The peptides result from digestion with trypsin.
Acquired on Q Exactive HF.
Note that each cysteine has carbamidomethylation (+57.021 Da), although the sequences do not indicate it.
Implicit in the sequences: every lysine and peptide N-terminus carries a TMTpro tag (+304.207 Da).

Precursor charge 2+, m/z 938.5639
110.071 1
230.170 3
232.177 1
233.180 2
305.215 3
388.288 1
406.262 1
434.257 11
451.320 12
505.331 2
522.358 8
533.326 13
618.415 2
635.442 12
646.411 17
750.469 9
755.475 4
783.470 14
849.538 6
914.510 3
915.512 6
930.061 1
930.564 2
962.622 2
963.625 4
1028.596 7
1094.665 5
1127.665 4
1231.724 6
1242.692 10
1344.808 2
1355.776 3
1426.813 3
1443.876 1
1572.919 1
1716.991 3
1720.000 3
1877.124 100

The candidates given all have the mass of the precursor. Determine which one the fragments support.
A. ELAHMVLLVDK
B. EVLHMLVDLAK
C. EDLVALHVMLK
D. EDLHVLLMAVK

The answer is B, EVLHMLVDLAK.

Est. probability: 99%
Fragment ions: [(110.071, "imm H"), (305.215, "cleaved tag"), (406.262, "a1"), (434.257, "b1"), (451.320, "y1"), (505.331, "a2"), (522.358, "y2"), (533.326, "b2"), (618.415, "a3"), (635.442, "y3"), (646.411, "b3"), (750.469, "y4"), (755.475, "a4"), (783.470, "b4"), (849.538, "y5"), (914.510, "b5"), (930.061, "p-NH3++"), (930.564, "p-NH3++ M+1"), (962.622, "y6")]